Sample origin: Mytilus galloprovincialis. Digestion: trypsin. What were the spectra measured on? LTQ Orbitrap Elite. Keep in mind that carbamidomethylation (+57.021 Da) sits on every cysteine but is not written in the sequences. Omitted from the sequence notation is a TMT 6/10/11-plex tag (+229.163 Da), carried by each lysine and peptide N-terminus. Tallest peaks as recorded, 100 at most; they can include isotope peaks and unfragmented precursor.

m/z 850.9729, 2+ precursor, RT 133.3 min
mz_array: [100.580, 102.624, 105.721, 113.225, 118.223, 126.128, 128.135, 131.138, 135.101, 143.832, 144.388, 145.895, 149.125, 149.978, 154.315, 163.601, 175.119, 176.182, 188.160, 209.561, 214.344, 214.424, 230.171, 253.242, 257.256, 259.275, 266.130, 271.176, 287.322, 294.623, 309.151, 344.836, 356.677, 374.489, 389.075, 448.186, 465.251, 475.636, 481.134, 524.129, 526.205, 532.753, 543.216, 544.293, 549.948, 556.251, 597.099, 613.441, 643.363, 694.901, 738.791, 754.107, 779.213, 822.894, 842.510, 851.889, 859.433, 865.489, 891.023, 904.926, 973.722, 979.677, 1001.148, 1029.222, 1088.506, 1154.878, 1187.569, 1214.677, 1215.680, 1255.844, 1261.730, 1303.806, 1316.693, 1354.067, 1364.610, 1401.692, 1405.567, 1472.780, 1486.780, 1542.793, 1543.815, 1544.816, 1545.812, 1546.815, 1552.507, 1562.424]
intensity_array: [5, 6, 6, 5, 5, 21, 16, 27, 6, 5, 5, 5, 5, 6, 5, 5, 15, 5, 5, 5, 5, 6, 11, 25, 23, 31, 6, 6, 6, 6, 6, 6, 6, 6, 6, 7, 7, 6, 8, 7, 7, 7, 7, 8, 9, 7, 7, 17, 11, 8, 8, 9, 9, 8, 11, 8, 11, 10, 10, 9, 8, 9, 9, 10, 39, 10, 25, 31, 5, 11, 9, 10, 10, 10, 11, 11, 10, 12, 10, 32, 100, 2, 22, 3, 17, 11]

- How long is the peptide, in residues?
  Its length is 13 residues.

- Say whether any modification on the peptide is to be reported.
  The answer is no.

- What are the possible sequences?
  EQGVTDNDVLLLR
Confidence in the match: 0.99
Other possibilities: nothing close

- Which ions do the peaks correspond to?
  reporter	126.128
reporter	128.135
reporter	131.138
y1	175.119
cleaved tag	230.171
y2-NH3	271.176
b3	544.293
y5	613.441
b4	643.363
y7	842.510
b6	859.433
b8	1088.506
b9	1187.569
y11	1214.677
y11 isotope	1215.680

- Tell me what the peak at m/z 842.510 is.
  The peak at m/z 842.510 belongs to y7, i.e. the last 7 residues (NDVLLLR), charge 1+.